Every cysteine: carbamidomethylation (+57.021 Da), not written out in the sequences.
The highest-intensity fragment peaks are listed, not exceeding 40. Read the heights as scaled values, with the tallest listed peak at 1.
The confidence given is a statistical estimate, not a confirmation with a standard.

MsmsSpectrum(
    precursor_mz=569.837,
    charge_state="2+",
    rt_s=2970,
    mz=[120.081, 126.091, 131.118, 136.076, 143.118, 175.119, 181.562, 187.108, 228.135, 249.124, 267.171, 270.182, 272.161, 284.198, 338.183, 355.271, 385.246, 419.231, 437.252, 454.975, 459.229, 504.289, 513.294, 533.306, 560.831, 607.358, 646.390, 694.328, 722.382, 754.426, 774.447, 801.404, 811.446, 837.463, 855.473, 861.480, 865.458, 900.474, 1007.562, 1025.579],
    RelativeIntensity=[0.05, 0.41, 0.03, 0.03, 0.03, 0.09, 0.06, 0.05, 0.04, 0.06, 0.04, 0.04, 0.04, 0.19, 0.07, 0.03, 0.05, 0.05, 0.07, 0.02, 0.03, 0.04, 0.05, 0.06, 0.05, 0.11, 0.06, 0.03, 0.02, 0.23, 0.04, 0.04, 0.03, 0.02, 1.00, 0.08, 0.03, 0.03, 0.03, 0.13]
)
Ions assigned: y1 = 175.119 | y2 = 338.183 | y3 = 437.252 | y4 = 607.358 | y5 = 754.426 | y6 = 855.473 | y7 = 1025.579 | y7²⁺ = 513.294 | b2 = 284.198 | b3 = 385.246 | y6-H2O = 837.463 | y6-H2O²⁺ = 419.231 | y7-H2O = 1007.562 | y7-H2O²⁺ = 504.289 | b2-NH3 = 267.171 | parent-H2O²⁺ = 560.831 | internal-TF = 249.124 | internal-K[Acetyl]V = 270.182 | internal-K[Acetyl]T = 272.161 | immonium F = 120.081 | immonium K(ac)-NH3 = 126.091 | immonium Y = 136.076 | immonium K(ac) = 143.118
Peptide candidates:
#1 LK[Acetyl]TFK[Acetyl]VYR, probability 0.90
PTMs: acetylation on K2 and acetylation on K5 | Formula: C55H87N13O13 | Calculated monoisotopic mass: 1137.6546 Da | Matched intensity: 81% | Bond coverage: 7 of 7 | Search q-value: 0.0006 | From protein: Succinate dehydrogenase [ubiquinone] iron-sulfur subunit, mitochondrial (SDH2, P21801) | Measured neutral mass: 1137.659 Da

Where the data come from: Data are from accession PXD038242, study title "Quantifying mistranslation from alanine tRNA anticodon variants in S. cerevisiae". The origin of the sample is Saccharomyces cerevisiae. Sample conditions: material: cells; medium: medium lacking leucine and uracil. Enzymatic digestion was performed using trypsin. Spectra were recorded on Orbitrap Eclipse using HCD fragmentation.